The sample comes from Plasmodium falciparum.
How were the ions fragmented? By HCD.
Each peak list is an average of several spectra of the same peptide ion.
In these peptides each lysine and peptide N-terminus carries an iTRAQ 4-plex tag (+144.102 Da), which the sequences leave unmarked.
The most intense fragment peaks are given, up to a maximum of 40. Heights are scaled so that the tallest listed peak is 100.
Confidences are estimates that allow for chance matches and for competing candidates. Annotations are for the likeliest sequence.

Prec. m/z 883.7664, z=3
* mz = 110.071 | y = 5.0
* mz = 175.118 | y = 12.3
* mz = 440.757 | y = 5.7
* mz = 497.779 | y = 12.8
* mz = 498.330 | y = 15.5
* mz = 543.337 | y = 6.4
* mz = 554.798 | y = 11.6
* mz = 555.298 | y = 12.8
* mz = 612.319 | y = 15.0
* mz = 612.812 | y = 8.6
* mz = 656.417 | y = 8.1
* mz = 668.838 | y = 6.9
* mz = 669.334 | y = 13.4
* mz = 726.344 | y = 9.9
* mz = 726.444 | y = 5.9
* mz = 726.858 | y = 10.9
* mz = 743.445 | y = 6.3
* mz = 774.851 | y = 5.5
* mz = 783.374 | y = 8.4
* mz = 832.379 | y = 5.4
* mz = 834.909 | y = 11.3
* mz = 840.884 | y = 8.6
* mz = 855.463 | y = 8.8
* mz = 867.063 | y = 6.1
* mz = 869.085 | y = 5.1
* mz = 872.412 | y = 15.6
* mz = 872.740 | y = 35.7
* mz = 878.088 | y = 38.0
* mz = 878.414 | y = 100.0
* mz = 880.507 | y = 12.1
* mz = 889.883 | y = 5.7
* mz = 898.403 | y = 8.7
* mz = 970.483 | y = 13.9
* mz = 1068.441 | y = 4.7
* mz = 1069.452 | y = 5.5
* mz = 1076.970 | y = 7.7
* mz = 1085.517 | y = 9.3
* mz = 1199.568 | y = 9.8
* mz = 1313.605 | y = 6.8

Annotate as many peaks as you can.
  175.118 y1 +R
  498.330 y4 +PLL
  855.463 y7 +ENN
  970.483 y8 +D
  1085.517 y9 +D
  1199.568 y10 +N
  1313.605 y11 +N
  543.337 b3 +RLE
  656.417 b4 +I
  743.445 b5 +S
  880.507 b6 +H
  440.757 b6(2+)
  497.779 b7(2+) +N
  554.798 b8(2+) +N
  668.838 b10(2+) +NN
  878.088 p-17(3+)
  110.071 H immonium
  555.298 b8(2+) 13C
  878.414 p-17(3+) 13C

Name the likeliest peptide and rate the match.
RLEISHNNNNNNDDENNPLLR
Estimated probability: 0.99
Next best: none

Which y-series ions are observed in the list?
y1, y4, y7, y8, y9, y10 and y11.

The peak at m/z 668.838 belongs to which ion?
The ion b10(2+) accounts for m/z 668.838: the first 10 residues (RLEISHNNNN), charge 2+.

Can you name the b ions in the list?
b3, b4, b5, b6, b7, b8 and b10.